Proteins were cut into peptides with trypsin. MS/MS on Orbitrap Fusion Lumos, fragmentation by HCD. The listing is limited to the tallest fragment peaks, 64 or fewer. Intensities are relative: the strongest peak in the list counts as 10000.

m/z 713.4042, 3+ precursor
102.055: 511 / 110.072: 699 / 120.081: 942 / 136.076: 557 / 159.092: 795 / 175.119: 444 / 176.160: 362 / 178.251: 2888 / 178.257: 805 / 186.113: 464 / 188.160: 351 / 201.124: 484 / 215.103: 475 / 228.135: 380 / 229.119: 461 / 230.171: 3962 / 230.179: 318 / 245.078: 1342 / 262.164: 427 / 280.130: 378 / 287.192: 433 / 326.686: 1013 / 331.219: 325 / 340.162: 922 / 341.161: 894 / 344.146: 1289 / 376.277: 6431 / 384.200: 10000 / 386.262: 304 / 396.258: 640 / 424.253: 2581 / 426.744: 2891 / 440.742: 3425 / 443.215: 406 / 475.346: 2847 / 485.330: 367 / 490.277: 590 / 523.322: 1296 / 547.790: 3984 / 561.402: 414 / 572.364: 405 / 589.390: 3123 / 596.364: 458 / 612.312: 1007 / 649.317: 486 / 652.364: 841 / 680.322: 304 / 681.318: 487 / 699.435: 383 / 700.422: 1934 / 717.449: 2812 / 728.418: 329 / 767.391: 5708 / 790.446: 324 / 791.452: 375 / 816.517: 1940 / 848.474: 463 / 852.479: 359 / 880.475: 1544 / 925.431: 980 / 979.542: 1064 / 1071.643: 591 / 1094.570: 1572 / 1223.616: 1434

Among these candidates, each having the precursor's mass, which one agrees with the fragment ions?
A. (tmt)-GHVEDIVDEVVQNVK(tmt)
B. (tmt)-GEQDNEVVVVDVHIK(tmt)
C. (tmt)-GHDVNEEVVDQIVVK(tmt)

Final answer: A, (tmt)-GHVEDIVDEVVQNVK(tmt). Compare the matched b and y ions: 21 for A, 2 for B and 4 for C.

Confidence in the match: very strong, 99%
Identified fragments: y1 at 376.277; y2 at 475.346; y3 at 589.390; y4 at 717.449; y5 at 816.517; b1 at 287.192; b2 at 424.253; b3 at 523.322; b3++ at 262.164; b4 at 652.364; b4++ at 326.686; b5 at 767.391; b5++ at 384.200; b6 at 880.475; b6++ at 440.742; b7 at 979.542; b7++ at 490.277; b8 at 1094.570; b8++ at 547.790; b9 at 1223.616; b9++ at 612.312; y3-NH3 at 572.364; y4-H2O at 699.435; y4-NH3 at 700.422; a2 at 396.258; a6 at 852.479; internal VE-CO at 201.124; internal VD at 215.103; internal VQ at 228.135; internal VE at 229.119; internal ED at 245.078; internal VED at 344.146; internal DIVD at 443.215; imm(E) at 102.055; imm(H) at 110.072; cleaved tag at 230.171